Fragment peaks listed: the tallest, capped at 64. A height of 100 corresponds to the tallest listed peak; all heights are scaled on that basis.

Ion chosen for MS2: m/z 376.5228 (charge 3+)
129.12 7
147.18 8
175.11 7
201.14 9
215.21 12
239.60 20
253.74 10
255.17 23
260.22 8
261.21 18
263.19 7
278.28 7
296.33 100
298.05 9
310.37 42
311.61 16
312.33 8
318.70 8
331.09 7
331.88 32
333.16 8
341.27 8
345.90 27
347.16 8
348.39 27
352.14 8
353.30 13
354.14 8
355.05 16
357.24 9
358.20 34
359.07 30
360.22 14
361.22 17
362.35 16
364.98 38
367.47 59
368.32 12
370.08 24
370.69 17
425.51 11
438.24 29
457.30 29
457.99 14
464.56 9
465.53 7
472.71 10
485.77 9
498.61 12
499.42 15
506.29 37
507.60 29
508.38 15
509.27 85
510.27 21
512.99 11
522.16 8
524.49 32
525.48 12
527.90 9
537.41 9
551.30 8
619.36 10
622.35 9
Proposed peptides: {"MRAFLAC(cam)MK": 0.99}
Modifications: carbamidomethylation on C7; Formula: C48H82N14O11S3; Theoretical neutral mass: 1126.5450 Da; Precursor error: +1.4 ppm; Backbone bonds with an ion: 6 of 8; Order taken from the database: R2-F4
Labelled peaks:
* 509.27 = y4
* 310.37 = b5^2+
* 506.29 = b4
* 438.24 = y3
* 345.90 = b6^2+
* 255.17 = y4^2+
* 510.27 = y4 isotope
* 370.69 = p-18^3+
* 619.36 = b5
* 253.74 = b4^2+
* 622.35 = y5
* 260.22 = a2 or y2-18
* 333.16 = y8^3+
* 341.27 = b3-18
* 147.18 = y1
* 278.28 = y2
* 129.12 = y1-18
* 331.09 = a3

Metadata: Precursors were fragmented using CID; instrument: Orbitrap Fusion ETD. Fragment masses are of low resolution, good to about 0.5 m/z. These are synthetic peptides, not a digest.